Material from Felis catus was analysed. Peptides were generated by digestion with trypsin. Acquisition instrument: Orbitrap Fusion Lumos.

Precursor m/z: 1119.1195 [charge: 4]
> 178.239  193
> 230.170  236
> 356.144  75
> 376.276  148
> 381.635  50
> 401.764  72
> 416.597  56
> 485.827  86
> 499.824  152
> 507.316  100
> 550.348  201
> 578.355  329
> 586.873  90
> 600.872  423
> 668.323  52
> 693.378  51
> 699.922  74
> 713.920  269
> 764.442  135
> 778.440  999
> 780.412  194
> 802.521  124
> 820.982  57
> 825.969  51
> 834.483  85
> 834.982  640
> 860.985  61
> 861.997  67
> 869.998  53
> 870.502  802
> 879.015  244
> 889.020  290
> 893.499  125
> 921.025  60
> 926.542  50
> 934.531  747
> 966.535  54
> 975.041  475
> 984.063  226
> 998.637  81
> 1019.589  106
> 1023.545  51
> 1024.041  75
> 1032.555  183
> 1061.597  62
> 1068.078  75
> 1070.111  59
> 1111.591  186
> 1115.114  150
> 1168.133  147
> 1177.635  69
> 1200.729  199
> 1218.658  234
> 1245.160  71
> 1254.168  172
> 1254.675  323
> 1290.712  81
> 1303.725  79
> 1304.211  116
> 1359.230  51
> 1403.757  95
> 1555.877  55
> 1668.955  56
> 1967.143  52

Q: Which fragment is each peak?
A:
| m/z | ion |
|---|---|
| 376.276 | y_1 |
| 507.316 | y_2 |
| 578.355 | y_3 |
| 693.378 | y_4 |
| 780.412 | y_5 |
| 893.499 | y_6 |
| 1177.635 | y_9 |
| 889.020 | y_12++ |
| 975.041 | y_14++ |
| 1032.555 | y_15++ |
| 1068.078 | y_16++ |
| 1111.591 | y_17++ |
| 1168.133 | y_18++ |
| 1218.658 | y_19++ |
| 1254.168 | y_20++ |
| 802.521 | b_3 |
| 401.764 | b_3++ |
| 998.637 | b_5 |
| 499.824 | b_5++ |
| 550.348 | b_6++ |
| 1200.729 | b_7 |
| 600.872 | b_7++ |
| 713.920 | b_9++ |
| 1555.877 | b_10 |
| 778.440 | b_10++ |
| 1668.955 | b_11 |
| 834.982 | b_11++ |
| 870.502 | b_12++ |
| 934.531 | b_13++ |
| 1967.143 | b_14 |
| 984.063 | b_14++ |
| 1019.589 | b_15++ |
| 1070.111 | b_16++ |
| 966.535 | y_14-NH3++ |
| 1023.545 | y_15-H2O++ |
| 1024.041 | y_15-NH3++ |
| 1245.160 | y_20-H2O++ |
| 1359.230 | y_22-NH3++ |
| 825.969 | b_11-H2O++ |
| 861.997 | b_12-NH3++ |
| 1061.597 | b_16-NH3++ |
| 1254.675 | b_20-NH3++ |
| 356.144 | internal PEE |
| 668.323 | internal PEEIAQ |
| 230.170 | whole tag |

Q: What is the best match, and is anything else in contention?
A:
#1 (+229.16)-QSK(+229.16)PVTTPEEIAQVATISAN(+0.98)GDK(+229.16)EIGNIISDAMK(+229.16) (confidence 0.90)
#2 (+229.16)-SQK(+229.16)PVTTPEEIAQVATISAN(+0.98)GDK(+229.16)EIGNIISDAMK(+229.16) (confidence 0.10)
The order of two neighbouring residues is in doubt.

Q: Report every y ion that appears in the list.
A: y1, y2, y3, y4, y5, y6, y9, y12, y14, y15, y16, y17, y18, y19 and y20.

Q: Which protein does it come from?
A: 60 kDa heat shock protein, mitochondrial (A0ABI7YC12), residues 158 to 191.

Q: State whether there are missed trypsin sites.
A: Missed cleavages: 1; C-terminal to K23.

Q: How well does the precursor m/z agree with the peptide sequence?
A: m/z (calc) = 1119.1197; error = -0.1 ppm.